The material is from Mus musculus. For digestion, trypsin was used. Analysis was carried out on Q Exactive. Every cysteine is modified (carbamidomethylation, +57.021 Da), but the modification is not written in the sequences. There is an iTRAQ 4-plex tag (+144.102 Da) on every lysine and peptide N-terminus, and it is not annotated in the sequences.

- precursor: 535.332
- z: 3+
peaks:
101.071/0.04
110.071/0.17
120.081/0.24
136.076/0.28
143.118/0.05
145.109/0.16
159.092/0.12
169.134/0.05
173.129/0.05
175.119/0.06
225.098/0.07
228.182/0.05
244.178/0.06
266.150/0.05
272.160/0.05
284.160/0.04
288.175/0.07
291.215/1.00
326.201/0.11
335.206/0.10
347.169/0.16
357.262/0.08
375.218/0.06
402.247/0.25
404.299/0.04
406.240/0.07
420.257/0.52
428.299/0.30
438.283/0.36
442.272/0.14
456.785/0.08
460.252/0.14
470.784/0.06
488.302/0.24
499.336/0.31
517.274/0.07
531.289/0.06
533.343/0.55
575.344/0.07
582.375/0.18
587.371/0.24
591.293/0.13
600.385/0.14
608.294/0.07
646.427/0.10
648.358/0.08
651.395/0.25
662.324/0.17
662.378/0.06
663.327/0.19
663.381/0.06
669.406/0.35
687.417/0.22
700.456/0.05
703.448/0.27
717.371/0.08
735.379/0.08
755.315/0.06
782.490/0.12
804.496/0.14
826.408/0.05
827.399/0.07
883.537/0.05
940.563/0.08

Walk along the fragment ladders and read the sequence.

The 3+ precursor ion, m/z 535.332, has neutral mass 1602.974 Da.

We read the y series from the C-terminus, starting from water plus a proton (19.018):
y1 291.215: +272.197 = K(+144.10)
y2 420.257: +129.042 = E
y3 533.343: +113.086 = L/I
y4 646.427: +113.084 = L/I
y5 703.448: +57.021 = G
y6 804.496: +101.048 = T
Delta mass, final y ion to intact peptide (MH+): 799.49 = residues left unassigned

b ladder, read from the N-terminal end, beginning with a proton (1.007):
b1 244.178: +243.171 = V with the terminal +144.10
b2 357.262: +113.084 = L/I
b3 428.299: +71.037 = A
b4 499.336: +71.037 = A
b5 600.385: +101.049 = T
b6 687.417: +87.032 = S

Between the cleavages of b 687.417 and y 804.496, by the precursor mass: 113.08 = L/I

Spectrum assigned to VLAATSLTGLLEK (calc. 1602.980 Da). Note that the steps do not separate L from I.

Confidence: 0.99
Assigned peaks:
145.109  tag ion
244.178  b1+
272.160  internal LTG
291.215  y1+
357.262  b2+
402.247  y2-H2O+
420.257  y2+
428.299  b3+
499.336  b4+
533.343  y3+
582.375  b5-H2O+
600.385  b5+
646.427  y4+
669.406  b6-H2O+
687.417  b6+
703.448  y5+
782.490  b7-H2O+
804.496  y6+
883.537  b8-H2O+
940.563  b9-H2O+